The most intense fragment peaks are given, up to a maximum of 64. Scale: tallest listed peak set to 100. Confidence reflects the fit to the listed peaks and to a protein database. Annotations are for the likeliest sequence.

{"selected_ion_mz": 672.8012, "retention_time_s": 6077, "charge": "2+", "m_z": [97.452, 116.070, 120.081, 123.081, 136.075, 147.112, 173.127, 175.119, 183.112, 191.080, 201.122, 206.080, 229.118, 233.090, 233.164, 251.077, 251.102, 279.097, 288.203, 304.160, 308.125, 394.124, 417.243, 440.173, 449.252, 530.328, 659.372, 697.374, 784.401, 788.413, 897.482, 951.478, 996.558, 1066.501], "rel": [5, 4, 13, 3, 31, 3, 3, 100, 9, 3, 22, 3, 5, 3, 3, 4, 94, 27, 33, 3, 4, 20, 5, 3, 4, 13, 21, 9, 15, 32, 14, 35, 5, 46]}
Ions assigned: {"175.119": "y1", "251.102": "a2", "1066.501": "y8", "951.478": "y7", "788.413": "y6", "136.075": "imm. Y", "279.097": "b2", "659.372": "y5", "394.124": "b3", "530.328": "y4", "417.243": "y3", "304.160": "y2"}
Sequence: DYDYEELLER, 99%
PTMs: none | Precursor error: -0.2 ppm | Share of listed intensity explained: 72% | Bonds covered: 8 of 9 | From protein: Eukaryotic translation initiation factor 2 subunit beta (CHLRE_12g531550v5, A0A2K3D4U8) | Protein positions: 118-127 | Species: Chlamydomonas reinhardtii | Observed mass: 1343.588 Da

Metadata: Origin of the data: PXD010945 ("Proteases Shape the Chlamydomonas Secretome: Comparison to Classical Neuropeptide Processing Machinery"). The biological material was derived from Chlamydomonas reinhardtii. Experimental condition: material: soluble secretome of mating gametes; extract: SDS-PAGE gel slice, tryptic digest. Protease: trypsin. Data acquired on Orbitrap Fusion.